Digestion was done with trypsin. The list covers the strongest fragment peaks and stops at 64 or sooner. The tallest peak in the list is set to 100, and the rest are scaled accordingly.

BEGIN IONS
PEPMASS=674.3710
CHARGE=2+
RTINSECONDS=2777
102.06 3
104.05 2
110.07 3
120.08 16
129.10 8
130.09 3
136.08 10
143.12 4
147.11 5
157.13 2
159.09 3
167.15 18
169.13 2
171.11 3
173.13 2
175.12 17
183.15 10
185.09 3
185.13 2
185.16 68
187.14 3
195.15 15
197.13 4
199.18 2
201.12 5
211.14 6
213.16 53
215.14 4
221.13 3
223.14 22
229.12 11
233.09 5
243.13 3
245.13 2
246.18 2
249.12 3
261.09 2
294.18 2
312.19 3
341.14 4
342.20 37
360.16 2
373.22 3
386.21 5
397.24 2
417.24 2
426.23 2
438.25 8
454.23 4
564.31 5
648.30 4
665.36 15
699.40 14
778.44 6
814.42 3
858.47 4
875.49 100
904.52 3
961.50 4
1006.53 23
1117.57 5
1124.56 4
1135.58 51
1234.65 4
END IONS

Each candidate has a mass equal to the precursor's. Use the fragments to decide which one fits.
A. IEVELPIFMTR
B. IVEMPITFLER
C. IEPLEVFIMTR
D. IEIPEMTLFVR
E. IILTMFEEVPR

IVEMPITFLER (B). Matching the b and y ions to the spectrum gives 5 for A, 12 for B, 3 for C, 3 for D and 3 for E.

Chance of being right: 99%
Assigned peaks: 102.06 = immonium E, 104.05 = immonium M, 120.08 = immonium F, 175.12 = y1, 183.15 = internal PI-CO, 185.16 = a2, 187.14 = internal IT-CO, 195.15 = b2-H2O, 197.13 = internal IT-H2O, 201.12 = internal VE-CO, 211.14 = internal PI, 213.16 = b2, 215.14 = internal IT, 221.13 = internal TF-CO, 229.12 = internal VE, 233.09 = internal EM-CO, 243.13 = internal LE, 249.12 = internal TF, 261.09 = internal EM, 294.18 = internal PIT-H2O, 312.19 = internal PIT, 342.20 = b3, 360.16 = internal VEM, 417.24 = y3, 438.25 = y7^2, 564.31 = y4, 665.36 = y5, 778.44 = y6, 858.47 = y7-NH3, 875.49 = y7, 1006.53 = y8, 1117.57 = y9-H2O, 1135.58 = y9, 1234.65 = y10